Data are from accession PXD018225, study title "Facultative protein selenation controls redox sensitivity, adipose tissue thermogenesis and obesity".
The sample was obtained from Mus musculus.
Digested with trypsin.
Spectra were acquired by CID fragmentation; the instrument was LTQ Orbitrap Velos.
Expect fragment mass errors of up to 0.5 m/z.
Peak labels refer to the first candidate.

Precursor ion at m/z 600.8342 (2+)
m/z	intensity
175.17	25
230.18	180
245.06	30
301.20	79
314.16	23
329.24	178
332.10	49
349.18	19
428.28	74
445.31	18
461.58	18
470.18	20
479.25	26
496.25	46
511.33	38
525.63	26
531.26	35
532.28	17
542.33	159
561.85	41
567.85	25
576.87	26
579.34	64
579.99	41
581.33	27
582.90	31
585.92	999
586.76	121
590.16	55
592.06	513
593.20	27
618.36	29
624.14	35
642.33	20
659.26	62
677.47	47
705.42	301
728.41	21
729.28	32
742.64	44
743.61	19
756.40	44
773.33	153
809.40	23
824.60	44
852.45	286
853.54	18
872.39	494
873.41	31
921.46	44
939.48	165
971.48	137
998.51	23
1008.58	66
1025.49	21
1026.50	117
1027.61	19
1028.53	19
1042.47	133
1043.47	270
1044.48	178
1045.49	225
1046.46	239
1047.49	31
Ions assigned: {"175.17": "y1", "349.18": "y3", "496.25": "y4", "659.26": "y5", "773.33": "y6", "872.39": "y7", "329.24": "b1", "428.28": "b2", "542.33": "b3", "705.42": "b4", "852.45": "b5", "939.48": "b6", "1026.50": "b7", "245.06": "y2-NH3", "332.10": "y3-NH3", "479.25": "y4-NH3", "756.40": "y6-NH3", "921.46": "b6-H2O", "1008.58": "b7-H2O", "301.20": "a1", "677.47": "a4", "998.51": "a7", "592.06": "p-H2O²⁺", "853.54": "b5 iso1", "873.41": "y7 iso1", "1027.61": "b7 iso1"}
Match: [TMT6plex]-VVNYFSSR
Confidence: 0.99
Chemical formula: C52[13C]4H86N13[15N]O15
Monoisotopic mass: 1199.6502 Da
Precursor error: +3.1 ppm
Matched intensity: 48%
Cleavages seen: 7 of 7
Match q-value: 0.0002
Source protein: Adhesion G protein-coupled receptor E1 (Adgre1, Q61549)
Location: 744-751
Taxon: Mus musculus